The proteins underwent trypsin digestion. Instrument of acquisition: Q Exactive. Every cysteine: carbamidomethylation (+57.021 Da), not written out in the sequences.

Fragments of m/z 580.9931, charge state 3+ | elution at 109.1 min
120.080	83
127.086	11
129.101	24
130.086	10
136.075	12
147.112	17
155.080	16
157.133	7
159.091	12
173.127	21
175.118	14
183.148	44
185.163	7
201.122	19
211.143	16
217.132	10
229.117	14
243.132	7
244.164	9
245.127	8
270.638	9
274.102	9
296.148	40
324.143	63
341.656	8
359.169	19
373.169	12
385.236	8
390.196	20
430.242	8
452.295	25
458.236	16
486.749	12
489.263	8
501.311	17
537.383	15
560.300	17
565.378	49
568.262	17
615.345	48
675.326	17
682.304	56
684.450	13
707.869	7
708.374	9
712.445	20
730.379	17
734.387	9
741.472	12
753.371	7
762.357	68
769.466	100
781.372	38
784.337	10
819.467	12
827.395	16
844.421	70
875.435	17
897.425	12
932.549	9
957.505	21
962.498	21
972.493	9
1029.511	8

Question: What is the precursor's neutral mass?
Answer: First m/z − 1.00728, then × 3: 1739.957 Da.

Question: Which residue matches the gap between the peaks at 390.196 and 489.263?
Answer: The peaks are 99.067 apart, matching valine (V) with residue mass 99.068.

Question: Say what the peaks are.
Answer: {"147.11": "y1 +K", "390.20": "y3 +NE", "489.26": "y4 +V", "560.30": "y5 +A", "675.33": "y6 +D", "762.36": "y7 +S", "875.44": "y8 +I", "972.49": "y9 +P", "486.75": "y9^2", "1029.51": "y10 +G", "452.30": "b4", "565.38": "b5 +I", "712.45": "b6 +F", "769.47": "b7 +G", "385.24": "b7^2", "129.10": "y1-H2O", "130.09": "y1-NH3", "373.17": "y3-NH3", "537.38": "a5", "684.45": "a6", "741.47": "a7", "274.10": "int SDA", "120.08": "imm. F"}

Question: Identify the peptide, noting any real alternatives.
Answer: RPVVIFGPISDAVNEK
Estimated confidence: firm, 99%
Probable co-eluting peptide: HWPFNVINDNTRPK (3+), giving y2 244.16, b2 324.14, y4 501.31, b4 568.26, b5 682.30, y6 730.38, b6 781.37, y7 844.42, y8 957.51